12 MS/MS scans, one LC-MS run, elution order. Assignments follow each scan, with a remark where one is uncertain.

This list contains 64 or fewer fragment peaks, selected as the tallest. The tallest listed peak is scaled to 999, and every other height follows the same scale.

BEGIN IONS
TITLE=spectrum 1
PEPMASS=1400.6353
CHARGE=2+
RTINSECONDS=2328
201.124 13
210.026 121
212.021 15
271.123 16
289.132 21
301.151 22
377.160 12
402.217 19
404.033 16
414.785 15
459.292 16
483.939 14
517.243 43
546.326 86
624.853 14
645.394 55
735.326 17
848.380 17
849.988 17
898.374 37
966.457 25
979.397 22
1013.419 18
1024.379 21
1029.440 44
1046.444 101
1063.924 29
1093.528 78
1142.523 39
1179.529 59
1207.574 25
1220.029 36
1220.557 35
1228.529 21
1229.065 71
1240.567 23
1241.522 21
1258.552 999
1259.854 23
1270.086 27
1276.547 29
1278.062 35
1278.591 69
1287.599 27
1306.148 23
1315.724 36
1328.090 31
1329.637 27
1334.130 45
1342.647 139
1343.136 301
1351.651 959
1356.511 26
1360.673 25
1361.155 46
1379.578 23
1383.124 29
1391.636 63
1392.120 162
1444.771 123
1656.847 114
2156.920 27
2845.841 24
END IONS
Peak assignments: y4 (459.292), y5 (546.326), y6 (645.394), y12 (1315.724), y13 (1444.771), y15 (1656.847), y20^2 (1142.523), b2 (289.132), b3 (402.217), b4 (517.243), b7 (848.380), b11 (1356.511), b21^2 (1228.529), b22^2 (1278.062), y20-H3PO4^2 (1093.528), y22-H3PO4^2 (1207.574), b2-H2O (271.123), b9-H3PO4 (1046.444), b18-H3PO4^2 (1029.440), b21-H3PO4^2 (1179.529), b22-H3PO4^2 (1229.065), b23-H3PO4^2 (1278.591), precursor-H3PO4^2 (1351.651), precursor-H2O^2 (1391.636), precursor-NH3^2 (1392.120), VSN internal (301.151)
Candidate: C(cam)KLDTTEES(ph)PDERENTAVVSNVVK - 0.95
Elemental formula: C111H187N32O48PS; Precursor mass error: -2.6 ppm; Bonds covered: 12 of 23; Order taken from the database: C1-K2, T5-E7, E8-S9, P10-D11, R13-V18, V23-K24

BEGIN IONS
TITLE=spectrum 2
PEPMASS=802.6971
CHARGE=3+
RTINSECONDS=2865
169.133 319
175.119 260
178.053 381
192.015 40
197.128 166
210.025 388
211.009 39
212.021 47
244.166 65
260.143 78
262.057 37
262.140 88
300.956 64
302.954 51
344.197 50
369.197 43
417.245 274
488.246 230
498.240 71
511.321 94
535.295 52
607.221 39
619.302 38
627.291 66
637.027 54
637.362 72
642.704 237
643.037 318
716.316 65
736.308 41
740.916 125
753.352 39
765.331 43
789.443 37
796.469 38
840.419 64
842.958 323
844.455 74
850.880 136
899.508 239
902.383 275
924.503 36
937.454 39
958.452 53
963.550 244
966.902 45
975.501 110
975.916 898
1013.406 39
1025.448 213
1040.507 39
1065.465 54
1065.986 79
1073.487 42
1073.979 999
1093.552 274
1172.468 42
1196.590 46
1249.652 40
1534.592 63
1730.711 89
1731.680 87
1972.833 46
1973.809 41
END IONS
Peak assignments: y1 (175.119), y3 (417.245), y5 (619.302), y8^2 (488.246), y10^2 (627.291), y14^2 (850.880), y15^2 (902.383), y16^2 (975.916), y17^2 (1025.448), y18^2 (1073.979), y18^3 (716.316), b2 (260.143), y8-NH3 (958.452), y9-NH3 (1073.487), y18-NH3^2 (1065.465), b17-NH3 (1972.833), PV-CO internal (169.133), PV internal (197.128), PVF internal (344.197)
Candidate: MKPVFCGNFEYDARESDLER - 0.99
Elemental formula: C104H156N28O34S2; Precursor mass error: -3.5 ppm; Bonds covered: 10 of 19; Order taken from the database: M1-K2, G7-E10, Y11-D12, A13-E15, S16-D17, L18-E19

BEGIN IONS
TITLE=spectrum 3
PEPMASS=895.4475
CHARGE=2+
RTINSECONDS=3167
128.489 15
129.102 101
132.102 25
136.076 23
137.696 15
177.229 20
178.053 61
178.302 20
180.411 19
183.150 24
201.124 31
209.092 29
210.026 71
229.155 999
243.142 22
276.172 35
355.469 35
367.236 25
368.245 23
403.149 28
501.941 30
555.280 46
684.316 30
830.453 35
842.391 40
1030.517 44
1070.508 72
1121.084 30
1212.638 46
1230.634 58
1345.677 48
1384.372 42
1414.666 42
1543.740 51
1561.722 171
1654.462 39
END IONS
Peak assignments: y1 (132.102), y2 (229.155), b2 (276.172), b8 (830.453), b10 (1030.517), b12 (1230.634), b13 (1345.677), b15 (1561.722), b12-H2O (1212.638), b14-H2O (1414.666), b15-H2O (1543.740), SL internal (201.124), GTDE internal (403.149), PLAGTD internal (555.280)
Candidate: FKPLAGTDEASLDSEPL - 0.90
Elemental formula: C79H124N18O29; Precursor mass error: +1.3 ppm; Bonds covered: 7 of 16; Order taken from the database: F1-K2, P3-D8, E9-A10, S11-L12, S14-E15

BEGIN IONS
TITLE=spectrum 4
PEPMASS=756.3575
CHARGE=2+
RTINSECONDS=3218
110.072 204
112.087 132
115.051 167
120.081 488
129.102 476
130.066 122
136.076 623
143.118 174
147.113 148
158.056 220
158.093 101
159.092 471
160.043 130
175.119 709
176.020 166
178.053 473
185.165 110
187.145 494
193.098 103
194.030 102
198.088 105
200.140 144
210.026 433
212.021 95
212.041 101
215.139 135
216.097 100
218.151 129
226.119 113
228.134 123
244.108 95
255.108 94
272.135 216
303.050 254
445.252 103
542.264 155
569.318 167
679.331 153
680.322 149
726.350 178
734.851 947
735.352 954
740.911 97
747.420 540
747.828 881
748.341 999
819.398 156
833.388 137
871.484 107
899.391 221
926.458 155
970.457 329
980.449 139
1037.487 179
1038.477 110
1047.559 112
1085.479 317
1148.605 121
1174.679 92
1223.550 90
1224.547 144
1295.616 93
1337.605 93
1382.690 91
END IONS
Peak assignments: y1 (175.119), y5 (679.331), y8 (970.457), y9 (1085.479), b1 (158.056), b4 (542.264), b7 (833.388), b8 (980.449), b9 (1037.487), b10 (1223.550), b11 (1337.605), y1-NH3 (158.093), y2-NH3 (272.135), y10-NH3 (1224.547), imm. R-NH3 (112.087), imm. F (120.081), imm. Y (136.076), imm. W (159.092)
Candidate: (carb)-NLRDAGYFGWNR - 0.35

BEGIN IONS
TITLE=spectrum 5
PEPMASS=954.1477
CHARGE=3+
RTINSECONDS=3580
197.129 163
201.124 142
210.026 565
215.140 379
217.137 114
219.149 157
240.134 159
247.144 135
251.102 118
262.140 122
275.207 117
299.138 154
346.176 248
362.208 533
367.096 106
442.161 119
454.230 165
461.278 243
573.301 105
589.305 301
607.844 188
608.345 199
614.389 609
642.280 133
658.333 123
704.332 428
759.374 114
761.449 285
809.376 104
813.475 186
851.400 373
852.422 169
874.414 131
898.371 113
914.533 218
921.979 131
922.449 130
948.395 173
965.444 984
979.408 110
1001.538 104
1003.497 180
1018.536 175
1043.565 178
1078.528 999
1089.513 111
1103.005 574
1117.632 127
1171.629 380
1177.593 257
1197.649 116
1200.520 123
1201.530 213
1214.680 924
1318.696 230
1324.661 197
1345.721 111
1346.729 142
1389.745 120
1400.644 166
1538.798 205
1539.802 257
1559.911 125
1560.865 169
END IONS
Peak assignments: y2 (275.207), y5 (614.389), y6 (761.449), y9 (1117.632), y10 (1214.680), y10^2 (607.844), y11 (1345.721), b2 (201.124), b5 (642.280), b10 (1200.520), b12 (1400.644), y8-NH3 (1001.538), y10-NH3 (1197.649), b3-H2O (346.176), YYD internal (442.161), PVQE internal (454.230), y10^2 M+1 (608.345), b10 M+1 (1201.530), y11 M+1 (1346.729)
Candidate: ISYYDPDSKMVTLMPVQEFPIEKK at M+2 - 0.90
Elemental formula: C131H204N28O39S2; Bonds covered: 10 of 23; Order taken from the database: I1-S2, Y3-D5, P6-M10, V11-T12, V16-E18, P20-E22

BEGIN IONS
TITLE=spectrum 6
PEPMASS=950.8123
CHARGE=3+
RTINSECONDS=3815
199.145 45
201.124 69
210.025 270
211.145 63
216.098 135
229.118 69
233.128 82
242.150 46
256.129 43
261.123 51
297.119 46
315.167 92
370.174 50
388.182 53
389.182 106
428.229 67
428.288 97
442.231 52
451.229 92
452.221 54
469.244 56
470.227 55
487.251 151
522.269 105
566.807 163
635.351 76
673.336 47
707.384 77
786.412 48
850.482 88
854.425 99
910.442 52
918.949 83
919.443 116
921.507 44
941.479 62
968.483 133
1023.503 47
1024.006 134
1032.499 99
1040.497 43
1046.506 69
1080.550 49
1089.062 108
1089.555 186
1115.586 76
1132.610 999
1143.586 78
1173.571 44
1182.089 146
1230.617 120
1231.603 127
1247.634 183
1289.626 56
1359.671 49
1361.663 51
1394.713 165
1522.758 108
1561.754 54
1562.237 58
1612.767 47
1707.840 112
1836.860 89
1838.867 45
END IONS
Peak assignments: y3 (451.229), y4 (522.269), y5 (635.351), y7 (850.482), y8 (921.507), y10 (1132.610), y10^2 (566.807), y11 (1247.634), y12 (1394.713), y13 (1522.758), y15 (1707.840), y15^2 (854.425), y16 (1836.860), y16^2 (918.949), y17^2 (968.483), y18^2 (1032.499), y19^2 (1089.062), y20^2 (1182.089), y21^2 (1231.603), b4 (388.182), b5 (487.251), b6 (673.336), b7 (786.412), y10-NH3 (1115.586), y11-NH3 (1230.617), y16-NH3^2 (910.442), y18-H2O^2 (1023.503), y18-NH3^2 (1024.006), y19-NH3^2 (1080.550), y20-NH3^2 (1173.571), b3-H2O (256.129), b4-H2O (370.174), b5-H2O (469.244), b5-NH3 (470.227), VE-CO internal (201.124), TN internal (216.098), VE internal (229.118), LQ internal (242.150), TNV internal (315.167), WLQ internal (428.229), y16^2 M+1 (919.443), y19^2 M+1 (1089.555)
Candidate: ATTNVWLQVEGQQFDPNASKLAFER at M+1 - 0.99
Elemental formula: C127H193N35O40; Bonds covered: 16 of 24; Order taken from the database: A1-N4, G11-Q12, P16-N17, S19-K20, F23-R25

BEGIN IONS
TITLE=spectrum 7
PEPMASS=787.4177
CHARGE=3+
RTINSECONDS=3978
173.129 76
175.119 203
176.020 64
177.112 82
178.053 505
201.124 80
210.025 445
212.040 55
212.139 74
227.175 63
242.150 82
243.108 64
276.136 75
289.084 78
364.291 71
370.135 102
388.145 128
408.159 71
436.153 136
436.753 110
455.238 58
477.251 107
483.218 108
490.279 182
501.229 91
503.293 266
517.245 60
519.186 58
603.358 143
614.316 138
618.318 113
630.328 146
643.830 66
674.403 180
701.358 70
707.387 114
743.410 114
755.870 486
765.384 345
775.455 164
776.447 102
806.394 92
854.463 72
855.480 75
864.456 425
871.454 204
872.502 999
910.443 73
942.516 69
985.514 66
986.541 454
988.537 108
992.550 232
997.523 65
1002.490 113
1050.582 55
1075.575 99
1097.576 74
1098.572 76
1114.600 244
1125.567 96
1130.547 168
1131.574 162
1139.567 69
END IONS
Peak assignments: y1 (175.119), y4 (490.279), y5 (603.358), y6 (674.403), y7 (775.455), y8 (872.502), y8^2 (436.753), y9 (986.541), y10 (1114.600), b4 (388.145), b5 (501.229), b6 (614.316), b8 (871.454), b9 (1002.490), b10 (1130.547), y8-NH3 (855.480), y10-NH3 (1097.576), b4-H2O (370.135), b5-H2O (483.218), KEMQ internal (517.245), y10-NH3 M+1 (1098.572)
Candidate: DGNTLLKEMQIQNPTAIMIAR at M+3 - 0.99
Elemental formula: C100H173N29O32S2; Bonds covered: 14 of 20; Order taken from the database: D1-T4, K7-E8, M18-A20

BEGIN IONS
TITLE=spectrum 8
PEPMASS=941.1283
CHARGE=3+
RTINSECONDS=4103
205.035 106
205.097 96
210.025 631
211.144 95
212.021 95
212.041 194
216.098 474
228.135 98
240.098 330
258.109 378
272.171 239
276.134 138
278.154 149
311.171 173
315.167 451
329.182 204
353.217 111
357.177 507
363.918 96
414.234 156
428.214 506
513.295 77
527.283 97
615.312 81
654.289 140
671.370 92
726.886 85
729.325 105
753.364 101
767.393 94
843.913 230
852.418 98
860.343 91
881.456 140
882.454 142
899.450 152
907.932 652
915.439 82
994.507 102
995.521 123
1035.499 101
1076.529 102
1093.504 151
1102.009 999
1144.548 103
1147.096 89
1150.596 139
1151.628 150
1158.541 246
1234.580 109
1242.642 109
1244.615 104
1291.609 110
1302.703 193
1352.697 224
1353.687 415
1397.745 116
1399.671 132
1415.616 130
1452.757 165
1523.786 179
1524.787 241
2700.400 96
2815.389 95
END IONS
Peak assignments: y17^2 (915.439), b2 (216.098), b3 (315.167), b4 (414.234), b6 (671.370), b11 (1242.642), b16^2 (843.913), b17^2 (907.932), b20^2 (1102.009), b21^2 (1158.541), b19-H2O^2 (1035.499), b20-NH3^2 (1093.504), b23-H2O^2 (1234.580), GFA internal (276.134)
Candidate: SQVVKEGYTIHGNTGDQWSDLLGFAV - 0.90
Elemental formula: C126H189N33O41; Precursor mass error: -3.1 ppm; Bonds covered: 10 of 25; Order taken from the database: S1-Q2, K5-E6, G7-T9, I10-H11, G12-D16, W18-D20, L22-V26

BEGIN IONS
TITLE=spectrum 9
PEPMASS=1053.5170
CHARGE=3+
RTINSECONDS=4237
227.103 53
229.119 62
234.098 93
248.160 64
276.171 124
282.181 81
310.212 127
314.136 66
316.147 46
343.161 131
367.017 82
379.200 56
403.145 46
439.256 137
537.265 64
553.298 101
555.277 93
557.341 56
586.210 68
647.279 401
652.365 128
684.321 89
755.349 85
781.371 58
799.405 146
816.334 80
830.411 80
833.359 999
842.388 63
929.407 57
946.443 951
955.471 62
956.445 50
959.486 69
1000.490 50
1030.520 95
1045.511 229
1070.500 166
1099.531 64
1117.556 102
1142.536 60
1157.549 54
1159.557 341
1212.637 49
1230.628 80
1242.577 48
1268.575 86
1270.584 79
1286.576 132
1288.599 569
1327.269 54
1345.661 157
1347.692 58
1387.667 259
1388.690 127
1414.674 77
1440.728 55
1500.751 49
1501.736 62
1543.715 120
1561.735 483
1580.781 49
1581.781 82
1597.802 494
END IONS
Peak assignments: y2 (248.160), y3 (379.200), y6 (647.279), y7 (833.359), y8 (946.443), y9 (1045.511), y10 (1159.557), y11 (1288.599), y12 (1387.667), y13 (1500.751), y14 (1597.802), y14^2 (799.405), b2 (276.171), b5 (557.341), b9 (959.486), b10 (1030.520), b11 (1117.556), b12 (1230.628), b13 (1345.661), b15 (1561.735), b15^2 (781.371), b19^2 (1000.490), y7-NH3 (816.334), y8-NH3 (929.407), y10-NH3 (1142.536), y11-H2O (1270.584), y14-NH3 (1580.781), y17-NH3^2 (956.445), b11-H2O (1099.531), b14-H2O (1414.674), b15-H2O (1543.715), EP internal (227.103), LD internal (229.119), PLA internal (282.181), PLV internal (310.212), SEP internal (314.136), SLD internal (316.147), VEN internal (343.161), GTDE internal (403.145), EPLV internal (439.256), PLVEN internal (553.298), PLAGTD internal (555.277), PLVENV internal (652.365), y14-NH3 M+1 (1581.781)
Candidate: FKPLAGTDEASLDSEPLVENVLWN(-nh3)GNMTK - 0.35 or FKPLAGTDEASLDSEPLVENVLWNGN(-nh3)MTK - 0.35
The fragments leave the site open.

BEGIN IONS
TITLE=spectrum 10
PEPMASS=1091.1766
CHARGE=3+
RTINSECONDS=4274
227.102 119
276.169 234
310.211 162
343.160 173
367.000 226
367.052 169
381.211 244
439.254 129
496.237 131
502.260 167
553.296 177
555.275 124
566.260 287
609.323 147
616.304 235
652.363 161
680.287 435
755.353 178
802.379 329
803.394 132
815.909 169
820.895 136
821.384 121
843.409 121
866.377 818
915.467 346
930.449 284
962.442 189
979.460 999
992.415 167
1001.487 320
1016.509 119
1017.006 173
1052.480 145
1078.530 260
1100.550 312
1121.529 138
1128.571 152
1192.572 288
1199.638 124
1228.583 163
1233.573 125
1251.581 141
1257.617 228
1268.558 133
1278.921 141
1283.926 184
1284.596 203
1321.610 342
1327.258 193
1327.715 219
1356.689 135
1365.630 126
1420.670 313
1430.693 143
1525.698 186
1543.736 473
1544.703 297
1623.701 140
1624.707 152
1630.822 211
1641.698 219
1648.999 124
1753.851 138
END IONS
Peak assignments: y5 (566.260), y7 (866.377), y8 (979.460), y9 (1078.530), y10 (1192.572), y11 (1321.610), y12 (1420.670), y14 (1630.822), y14^2 (815.909), b2 (276.169), b15 (1641.698), y5-CH4SO (502.260), y6-CH4SO (616.304), y7-CH4SO (802.379), y8-CH4SO (915.467), y8-NH3 (962.442), y10-CH4SO (1128.571), y11-CH4SO (1257.617), y12-CH4SO (1356.689), b15-H3PO4 (1543.736), b15-H2O (1623.701), b16-H3PO4^2 (820.895), b17-H3PO4 (1753.851), PLV internal (310.211), VEN internal (343.160), EPLV internal (439.254), PLVEN internal (553.296), PLVENV internal (652.363), b15-H2O M+1 (1624.707)
Candidate: FKPLAGT(ph)DEASLDSEPLVENVLWNGNM(ox)TK - 0.45 or FKPLAGTDEAS(ph)LDSEPLVENVLWNGNM(ox)TK - 0.30
The fragments leave the site open.

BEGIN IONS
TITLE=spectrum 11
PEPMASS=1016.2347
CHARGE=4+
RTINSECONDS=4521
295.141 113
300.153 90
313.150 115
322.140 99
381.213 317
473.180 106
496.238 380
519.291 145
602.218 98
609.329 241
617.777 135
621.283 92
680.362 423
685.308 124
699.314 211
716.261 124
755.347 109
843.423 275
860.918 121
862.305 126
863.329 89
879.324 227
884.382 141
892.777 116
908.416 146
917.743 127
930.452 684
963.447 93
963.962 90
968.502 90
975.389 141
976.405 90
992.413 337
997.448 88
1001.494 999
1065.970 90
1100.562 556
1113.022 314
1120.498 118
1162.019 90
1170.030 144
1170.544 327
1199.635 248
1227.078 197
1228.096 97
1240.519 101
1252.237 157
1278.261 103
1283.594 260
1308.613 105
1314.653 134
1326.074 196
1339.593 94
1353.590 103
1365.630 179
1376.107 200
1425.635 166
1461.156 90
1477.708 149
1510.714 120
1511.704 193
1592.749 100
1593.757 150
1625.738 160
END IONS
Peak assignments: y3 (381.213), y4 (496.238), y5 (609.329), y6 (680.362), y7 (843.423), y8 (930.452), y9 (1001.494), y10 (1100.562), y11 (1199.635), y12 (1314.653), y13 (1477.708), y14 (1592.749), y15^2 (860.918), y20^2 (1113.022), y21^2 (1170.544), y22^2 (1227.078), y23^2 (1308.613), y24^2 (1365.630), y21-NH3^2 (1162.019), PSQ-H2O internal (295.141), AID internal (300.153), PSQ internal (313.150), ASY internal (322.140), PSQC(cam) internal (473.180), NYIK internal (519.291), PSQC(cam)EN internal (716.261), y14 M+1 (1593.757)
Candidate: VIPSQC(cam)ENYIKNYIN(deam)GGQFDKDYDVVASYAIDYAK - 0.95
Elemental formula: C183H269N43O60S; Precursor mass error: +1.4 ppm; Bonds covered: 18 of 34; Order taken from the database: V1-K11, G16-D20, Y33-K35

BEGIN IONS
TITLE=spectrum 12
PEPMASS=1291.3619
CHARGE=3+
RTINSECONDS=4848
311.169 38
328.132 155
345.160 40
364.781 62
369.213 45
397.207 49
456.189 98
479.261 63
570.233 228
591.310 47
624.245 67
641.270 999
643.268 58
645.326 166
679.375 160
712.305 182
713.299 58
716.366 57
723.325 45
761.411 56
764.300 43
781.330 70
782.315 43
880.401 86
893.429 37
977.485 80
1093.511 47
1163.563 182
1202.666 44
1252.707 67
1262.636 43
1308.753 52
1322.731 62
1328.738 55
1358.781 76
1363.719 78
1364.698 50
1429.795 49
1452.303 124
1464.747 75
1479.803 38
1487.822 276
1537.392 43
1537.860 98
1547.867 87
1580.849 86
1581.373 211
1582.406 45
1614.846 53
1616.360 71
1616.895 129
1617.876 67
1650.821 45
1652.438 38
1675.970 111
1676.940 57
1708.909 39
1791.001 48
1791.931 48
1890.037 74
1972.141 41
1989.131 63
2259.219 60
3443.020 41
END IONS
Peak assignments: y6 (645.326), y7 (716.366), y14 (1322.731), y16 (1547.867), y17 (1675.970), y18 (1791.001), y19 (1890.037), y20 (1989.131), y26^2 (1308.753), y29^2 (1452.303), y30^2 (1487.822), y31^2 (1537.392), y32^2 (1580.849), y35^2 (1708.909), b3 (328.132), b4 (456.189), b5 (570.233), b6 (641.270), b7 (712.305), b6-NH3 (624.245), b8-H2O (781.330), b8-NH3 (782.315), b9-H2O (880.401), APAA internal (311.169), PEGL internal (397.207), PAAAAP internal (479.261)
Candidate: C(pyrocam)ALQNAASVAGMVLTTQAIVVDKPKPKAPAAAAPEGLMV - 0.40

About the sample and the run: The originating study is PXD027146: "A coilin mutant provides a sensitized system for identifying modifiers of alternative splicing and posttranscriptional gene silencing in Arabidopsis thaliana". This one is from Arabidopsis thaliana. The protease used was trypsin. Instrument: Q Exactive (fragmentation by HCD).